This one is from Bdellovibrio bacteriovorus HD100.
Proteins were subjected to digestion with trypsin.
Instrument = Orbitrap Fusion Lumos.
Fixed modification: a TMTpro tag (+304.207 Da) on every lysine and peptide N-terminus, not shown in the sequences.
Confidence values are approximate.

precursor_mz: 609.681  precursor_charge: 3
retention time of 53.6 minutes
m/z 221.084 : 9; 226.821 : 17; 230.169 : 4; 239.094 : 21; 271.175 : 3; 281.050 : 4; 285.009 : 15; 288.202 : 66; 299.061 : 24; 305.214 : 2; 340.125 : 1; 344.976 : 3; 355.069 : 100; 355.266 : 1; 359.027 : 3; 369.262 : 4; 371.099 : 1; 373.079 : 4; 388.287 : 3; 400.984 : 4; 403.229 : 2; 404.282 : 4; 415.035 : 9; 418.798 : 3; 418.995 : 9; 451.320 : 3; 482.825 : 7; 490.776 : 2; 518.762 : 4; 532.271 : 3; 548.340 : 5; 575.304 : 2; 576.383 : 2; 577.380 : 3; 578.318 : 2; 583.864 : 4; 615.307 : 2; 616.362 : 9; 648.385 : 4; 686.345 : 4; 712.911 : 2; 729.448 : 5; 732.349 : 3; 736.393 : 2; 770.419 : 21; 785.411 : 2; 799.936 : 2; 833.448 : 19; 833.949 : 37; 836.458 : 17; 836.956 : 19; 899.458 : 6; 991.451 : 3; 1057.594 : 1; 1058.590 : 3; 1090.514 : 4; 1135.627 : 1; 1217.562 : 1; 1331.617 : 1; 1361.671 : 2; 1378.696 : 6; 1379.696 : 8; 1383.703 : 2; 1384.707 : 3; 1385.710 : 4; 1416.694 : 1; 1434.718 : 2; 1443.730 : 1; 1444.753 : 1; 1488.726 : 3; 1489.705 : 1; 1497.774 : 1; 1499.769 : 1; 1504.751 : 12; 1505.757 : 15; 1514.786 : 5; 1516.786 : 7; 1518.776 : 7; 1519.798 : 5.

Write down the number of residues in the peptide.
Number of residues: 10.

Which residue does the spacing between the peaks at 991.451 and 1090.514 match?
Between the peaks lies a gap of 99.063, matching valine (V), for which the residue mass is 99.068.

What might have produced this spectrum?
KVQMAEEDLR
How sure: confident

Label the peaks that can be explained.
271.18: y2-NH3, 288.20: y2, 305.21: whole tag, 369.26: b1++, 403.23: y3, 418.80: b2++, 482.83: b3++, 532.27: y4, 548.34: b4++, 583.86: b5++, 648.39: b6++, 712.91: b7++, 732.35: y6, 770.42: b8++, 991.45: y8, 1090.51: y9

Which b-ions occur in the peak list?
b1, b2, b3, b4, b5, b6, b7 and b8.